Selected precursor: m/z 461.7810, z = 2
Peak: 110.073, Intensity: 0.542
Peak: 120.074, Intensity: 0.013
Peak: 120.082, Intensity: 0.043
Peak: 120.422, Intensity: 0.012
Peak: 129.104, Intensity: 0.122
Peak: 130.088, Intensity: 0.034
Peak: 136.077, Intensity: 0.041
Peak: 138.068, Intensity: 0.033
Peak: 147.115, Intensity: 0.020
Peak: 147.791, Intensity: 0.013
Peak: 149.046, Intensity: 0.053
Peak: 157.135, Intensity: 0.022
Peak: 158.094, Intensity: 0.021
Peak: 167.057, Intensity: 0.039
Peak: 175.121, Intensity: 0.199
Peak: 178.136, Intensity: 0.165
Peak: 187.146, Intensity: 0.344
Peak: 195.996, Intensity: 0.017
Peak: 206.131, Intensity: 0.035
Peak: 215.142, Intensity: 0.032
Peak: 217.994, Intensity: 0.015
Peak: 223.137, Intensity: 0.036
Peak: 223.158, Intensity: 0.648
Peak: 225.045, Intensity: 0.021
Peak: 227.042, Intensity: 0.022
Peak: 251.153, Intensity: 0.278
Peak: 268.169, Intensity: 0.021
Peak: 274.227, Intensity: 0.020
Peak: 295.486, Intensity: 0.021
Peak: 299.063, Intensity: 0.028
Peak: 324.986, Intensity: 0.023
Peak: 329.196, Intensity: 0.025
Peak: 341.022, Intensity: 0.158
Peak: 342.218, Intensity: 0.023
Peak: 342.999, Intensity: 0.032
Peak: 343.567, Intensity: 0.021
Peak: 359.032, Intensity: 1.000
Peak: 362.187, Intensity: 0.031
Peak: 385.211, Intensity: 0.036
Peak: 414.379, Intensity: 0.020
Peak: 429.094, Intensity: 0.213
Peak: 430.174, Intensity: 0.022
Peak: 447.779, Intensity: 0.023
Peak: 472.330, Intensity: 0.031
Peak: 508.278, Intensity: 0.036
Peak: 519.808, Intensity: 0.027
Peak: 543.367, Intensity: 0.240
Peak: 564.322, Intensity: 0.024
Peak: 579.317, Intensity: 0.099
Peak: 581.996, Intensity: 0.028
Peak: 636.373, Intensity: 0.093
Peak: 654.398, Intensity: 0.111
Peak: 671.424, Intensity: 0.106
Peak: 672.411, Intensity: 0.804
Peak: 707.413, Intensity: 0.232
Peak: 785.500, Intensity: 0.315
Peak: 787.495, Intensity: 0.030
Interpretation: HIQ[Deamidated]ALAIR (almost certain)
Modified residues: deamidation on Q3
Formula: C41H71N13O11
Precursor mass error: +8.5 ppm
Share of listed intensity explained: 48%
From protein: Insulin-degrading enzyme (IDE, P14735)
Position in protein: 885-892
Species: Homo sapiens
Stretches of unproven order: A6-I7
Labelled peaks:
m/z 110.07: immonium H
m/z 158.09: y1-NH3+
m/z 175.12: y1+
m/z 223.16: a2+
m/z 251.15: b2+
m/z 342.22: y3-NH3+
m/z 362.19: b3-H2O+
m/z 385.21: internal Q[Deamidated]ALA
m/z 472.33: y4+
m/z 543.37: y5+
m/z 564.32: b5+
m/z 672.41: y6+
m/z 785.50: y7+

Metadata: Sample: Homo sapiens. Enzyme: trypsin. How were the ions fragmented? By HCD.